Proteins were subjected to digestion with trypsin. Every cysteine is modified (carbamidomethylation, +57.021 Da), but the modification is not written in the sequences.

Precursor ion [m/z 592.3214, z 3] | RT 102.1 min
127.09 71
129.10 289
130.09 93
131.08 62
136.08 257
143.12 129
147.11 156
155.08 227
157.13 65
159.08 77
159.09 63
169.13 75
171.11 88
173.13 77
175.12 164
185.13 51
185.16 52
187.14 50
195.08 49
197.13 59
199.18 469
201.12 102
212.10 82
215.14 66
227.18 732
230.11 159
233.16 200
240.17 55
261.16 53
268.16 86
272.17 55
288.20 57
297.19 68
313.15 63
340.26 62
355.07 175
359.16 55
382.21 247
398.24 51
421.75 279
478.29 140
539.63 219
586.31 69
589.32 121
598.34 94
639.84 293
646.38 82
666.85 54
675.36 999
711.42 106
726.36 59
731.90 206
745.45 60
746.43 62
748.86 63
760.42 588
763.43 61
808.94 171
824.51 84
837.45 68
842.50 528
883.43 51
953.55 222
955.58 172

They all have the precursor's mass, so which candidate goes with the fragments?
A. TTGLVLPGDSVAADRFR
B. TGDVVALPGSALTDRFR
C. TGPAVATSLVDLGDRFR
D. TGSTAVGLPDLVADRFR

C fits best. Looking at matched b and y ions, we get 3 for A, 5 for B, 11 for C and 7 for D.

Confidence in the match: almost certain, 99%
Marked peaks:
y1 175.12
y3 478.29
y6 763.43
y6++ 382.21
y10++ 589.32
y11++ 639.84
y12++ 675.36
y14++ 760.42
y15++ 808.94
y15+++ 539.63
y16++ 837.45
b2 159.08
y12-NH3++ 666.85
a2 131.08
prec-H2O+++ 586.31
PAV internal 268.16
Probable co-eluting peptide: ILLPVDAVTIK (2+), giving y1 147.11, b2 227.18, b3 340.26, y6 646.38, y7 745.45, y8 842.50, y9 955.58